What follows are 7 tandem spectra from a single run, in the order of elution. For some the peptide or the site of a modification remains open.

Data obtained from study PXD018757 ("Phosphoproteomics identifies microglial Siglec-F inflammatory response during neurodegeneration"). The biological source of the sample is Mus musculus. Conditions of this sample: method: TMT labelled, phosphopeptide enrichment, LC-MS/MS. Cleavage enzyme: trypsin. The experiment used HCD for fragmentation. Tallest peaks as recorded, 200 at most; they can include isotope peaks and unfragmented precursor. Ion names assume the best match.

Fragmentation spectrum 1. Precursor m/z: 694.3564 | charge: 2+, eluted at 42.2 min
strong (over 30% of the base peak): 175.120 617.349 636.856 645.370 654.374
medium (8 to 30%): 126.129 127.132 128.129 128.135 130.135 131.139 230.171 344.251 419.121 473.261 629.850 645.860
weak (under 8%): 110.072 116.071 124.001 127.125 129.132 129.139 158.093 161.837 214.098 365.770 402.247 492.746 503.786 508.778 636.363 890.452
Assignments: nothing assigned
Call: no confident match

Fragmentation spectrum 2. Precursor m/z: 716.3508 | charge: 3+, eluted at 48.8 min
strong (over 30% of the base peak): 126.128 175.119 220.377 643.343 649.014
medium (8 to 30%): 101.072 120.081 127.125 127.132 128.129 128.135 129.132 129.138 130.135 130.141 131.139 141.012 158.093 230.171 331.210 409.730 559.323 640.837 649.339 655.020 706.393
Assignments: nothing assigned
Call: no peptide assigned

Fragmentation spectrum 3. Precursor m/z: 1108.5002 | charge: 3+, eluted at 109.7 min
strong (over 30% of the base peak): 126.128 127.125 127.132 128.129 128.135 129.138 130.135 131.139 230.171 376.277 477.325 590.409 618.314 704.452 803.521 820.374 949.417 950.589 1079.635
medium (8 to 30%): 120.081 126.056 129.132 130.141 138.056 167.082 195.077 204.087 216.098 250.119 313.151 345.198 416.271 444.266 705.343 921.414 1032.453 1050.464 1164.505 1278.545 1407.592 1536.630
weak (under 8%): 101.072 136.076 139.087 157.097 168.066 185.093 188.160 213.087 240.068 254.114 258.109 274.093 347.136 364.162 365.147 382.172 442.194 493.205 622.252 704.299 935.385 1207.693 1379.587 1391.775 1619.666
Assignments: nothing assigned
Call: no confident match

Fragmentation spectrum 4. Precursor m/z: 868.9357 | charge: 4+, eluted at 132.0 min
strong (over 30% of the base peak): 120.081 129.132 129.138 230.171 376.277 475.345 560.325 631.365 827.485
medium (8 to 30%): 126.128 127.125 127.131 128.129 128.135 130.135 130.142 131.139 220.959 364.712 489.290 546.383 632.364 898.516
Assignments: nothing assigned
Call: no confident match

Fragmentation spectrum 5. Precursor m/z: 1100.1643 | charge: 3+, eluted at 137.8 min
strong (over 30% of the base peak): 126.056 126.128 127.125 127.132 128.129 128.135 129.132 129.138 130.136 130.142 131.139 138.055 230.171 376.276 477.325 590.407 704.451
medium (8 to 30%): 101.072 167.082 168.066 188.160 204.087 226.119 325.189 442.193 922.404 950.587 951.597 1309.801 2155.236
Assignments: nothing assigned
Call: unassigned

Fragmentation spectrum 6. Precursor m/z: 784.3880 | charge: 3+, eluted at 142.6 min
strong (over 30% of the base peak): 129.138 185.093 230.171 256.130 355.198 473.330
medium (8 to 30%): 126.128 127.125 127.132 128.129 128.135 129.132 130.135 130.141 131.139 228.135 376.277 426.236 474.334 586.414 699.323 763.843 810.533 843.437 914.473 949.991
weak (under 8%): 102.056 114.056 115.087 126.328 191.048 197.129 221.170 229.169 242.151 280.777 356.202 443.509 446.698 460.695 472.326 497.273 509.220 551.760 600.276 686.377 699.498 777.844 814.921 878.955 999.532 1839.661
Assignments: 376.277 y(1), 114.056 b(1), 185.093 b(2), 256.130 b(3), 355.198 b(4), 949.991 y(15)-H3PO4^2+, 999.532 y(16)-H3PO4^2+, 228.135 a(3), 242.151 int(QL), 230.171 intact tag, 126.128 tag reporter, 127.125 tag reporter, 127.132 tag reporter, 128.129 tag reporter, 128.135 tag reporter, 129.132 tag reporter, 129.138 tag reporter, 130.135 tag reporter, 130.141 tag reporter, 131.139 tag reporter, 356.202 b(4) iso1
Call: (+42.01)-AAAVRQDLAQLM(+15.99)NSSGS(+79.97)HK(+229.16) [20%]; else (+42.01)-AAAVRQDLAQLM(+15.99)NSS(+79.97)GSHK(+229.16) [20%]; else (+42.01)-AAAVRQDLAQLM(+15.99)NS(+79.97)SGSHK(+229.16) [15%]; else none of these [45%]
The site of the modification is ambiguous.

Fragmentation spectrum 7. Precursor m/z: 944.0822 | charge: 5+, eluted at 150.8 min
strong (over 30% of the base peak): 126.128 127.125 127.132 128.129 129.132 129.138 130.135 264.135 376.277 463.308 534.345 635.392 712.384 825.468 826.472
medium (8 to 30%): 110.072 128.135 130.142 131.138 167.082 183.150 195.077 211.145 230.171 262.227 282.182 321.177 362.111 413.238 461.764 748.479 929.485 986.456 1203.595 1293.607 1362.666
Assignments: nothing assigned
Call: unassigned